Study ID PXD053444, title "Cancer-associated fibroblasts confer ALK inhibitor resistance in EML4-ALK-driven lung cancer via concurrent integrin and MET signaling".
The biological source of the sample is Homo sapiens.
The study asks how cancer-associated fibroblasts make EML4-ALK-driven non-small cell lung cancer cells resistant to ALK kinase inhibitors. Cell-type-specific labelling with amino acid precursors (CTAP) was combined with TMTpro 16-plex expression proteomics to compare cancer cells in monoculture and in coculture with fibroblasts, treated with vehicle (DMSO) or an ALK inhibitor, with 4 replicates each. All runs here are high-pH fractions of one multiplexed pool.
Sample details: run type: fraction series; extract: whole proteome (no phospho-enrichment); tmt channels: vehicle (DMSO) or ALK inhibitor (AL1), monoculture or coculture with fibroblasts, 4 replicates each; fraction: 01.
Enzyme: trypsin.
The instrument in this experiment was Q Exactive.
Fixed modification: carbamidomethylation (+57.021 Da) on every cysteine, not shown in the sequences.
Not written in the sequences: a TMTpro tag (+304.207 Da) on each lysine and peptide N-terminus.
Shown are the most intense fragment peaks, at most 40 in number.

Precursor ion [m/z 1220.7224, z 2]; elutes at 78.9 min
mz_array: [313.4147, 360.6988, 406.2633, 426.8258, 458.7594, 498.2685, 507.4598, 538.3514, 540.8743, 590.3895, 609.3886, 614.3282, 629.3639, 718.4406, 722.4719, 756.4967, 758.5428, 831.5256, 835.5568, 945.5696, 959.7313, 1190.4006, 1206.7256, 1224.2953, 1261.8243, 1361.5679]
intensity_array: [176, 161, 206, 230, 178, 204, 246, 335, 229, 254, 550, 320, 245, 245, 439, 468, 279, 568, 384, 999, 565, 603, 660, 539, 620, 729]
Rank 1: TLAQLNPESSLFIIASK, 99%
Modifications: only the fixed ones
Monoisotopic mass: 2439.4234 Da
Matched intensity: 36%
Bond coverage: 8 of 16
Protein: Glucose-6-phosphate isomerase (GPI, P06744)
Position in protein: 195-211
Species: Homo sapiens
Precursor neutral mass: 2439.430 Da
Explained peaks:
| m/z | ion |
|---|---|
| 406.2633 | b1 |
| 538.3514 | y2 |
| 609.3886 | y3 |
| 718.4406 | b4 |
| 722.4719 | y4 |
| 831.5256 | b5 |
| 835.5568 | y5 |
| 945.5696 | b6 |